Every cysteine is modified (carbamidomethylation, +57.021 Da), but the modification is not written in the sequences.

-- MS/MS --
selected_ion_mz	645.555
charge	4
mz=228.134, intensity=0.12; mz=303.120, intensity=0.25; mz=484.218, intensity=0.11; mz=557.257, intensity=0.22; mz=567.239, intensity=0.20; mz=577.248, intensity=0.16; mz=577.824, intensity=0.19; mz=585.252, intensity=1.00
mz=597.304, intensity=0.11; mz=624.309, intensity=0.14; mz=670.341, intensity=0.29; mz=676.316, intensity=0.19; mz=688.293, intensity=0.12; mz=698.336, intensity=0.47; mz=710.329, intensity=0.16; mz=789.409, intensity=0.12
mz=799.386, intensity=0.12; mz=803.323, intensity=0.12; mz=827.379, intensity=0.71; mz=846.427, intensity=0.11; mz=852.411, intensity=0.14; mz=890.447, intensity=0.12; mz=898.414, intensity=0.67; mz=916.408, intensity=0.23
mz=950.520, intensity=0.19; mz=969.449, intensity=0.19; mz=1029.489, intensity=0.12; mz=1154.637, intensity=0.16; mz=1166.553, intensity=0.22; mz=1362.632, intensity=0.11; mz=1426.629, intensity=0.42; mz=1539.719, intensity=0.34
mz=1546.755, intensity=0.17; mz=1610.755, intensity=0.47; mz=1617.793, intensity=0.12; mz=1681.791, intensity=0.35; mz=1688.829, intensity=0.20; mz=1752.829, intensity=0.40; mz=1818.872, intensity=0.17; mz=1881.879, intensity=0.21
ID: unidentified
Neutral mass: 2578.191 Da

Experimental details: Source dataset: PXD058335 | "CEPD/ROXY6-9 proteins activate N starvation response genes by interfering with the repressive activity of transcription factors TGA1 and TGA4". Derived from Arabidopsis thaliana. The sample: strain: Col-0; material: root; treatment: biotin 150 µM, 1 h; extract: streptavidin pull-down of biotinylated proteins. Protein digestion was performed with trypsin. The peptides were measured on Q Exactive HF. Where isotope peaks gave a fragment's charge, it was converted to its singly charged m/z.